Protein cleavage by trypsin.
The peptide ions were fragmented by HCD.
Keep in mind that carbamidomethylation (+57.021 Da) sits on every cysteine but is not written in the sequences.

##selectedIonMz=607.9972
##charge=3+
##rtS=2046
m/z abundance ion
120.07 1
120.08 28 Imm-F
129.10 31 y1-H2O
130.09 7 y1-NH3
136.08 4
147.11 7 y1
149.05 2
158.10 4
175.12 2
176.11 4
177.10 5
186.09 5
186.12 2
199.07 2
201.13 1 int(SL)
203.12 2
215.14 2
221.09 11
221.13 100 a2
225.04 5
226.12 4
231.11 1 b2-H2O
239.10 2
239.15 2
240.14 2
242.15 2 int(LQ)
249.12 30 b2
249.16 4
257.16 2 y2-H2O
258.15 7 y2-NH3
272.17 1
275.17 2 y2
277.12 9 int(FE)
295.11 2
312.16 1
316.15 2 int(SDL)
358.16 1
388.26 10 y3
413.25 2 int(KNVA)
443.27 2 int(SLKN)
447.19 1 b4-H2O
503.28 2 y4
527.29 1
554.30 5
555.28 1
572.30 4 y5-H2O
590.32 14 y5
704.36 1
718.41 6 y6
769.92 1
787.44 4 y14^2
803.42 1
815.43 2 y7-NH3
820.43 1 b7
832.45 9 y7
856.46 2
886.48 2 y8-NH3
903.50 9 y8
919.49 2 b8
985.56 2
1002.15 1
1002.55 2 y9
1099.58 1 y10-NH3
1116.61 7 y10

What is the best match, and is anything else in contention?
TFESLKNVANKSDLQK
Probability: 0.99
Could also be: none close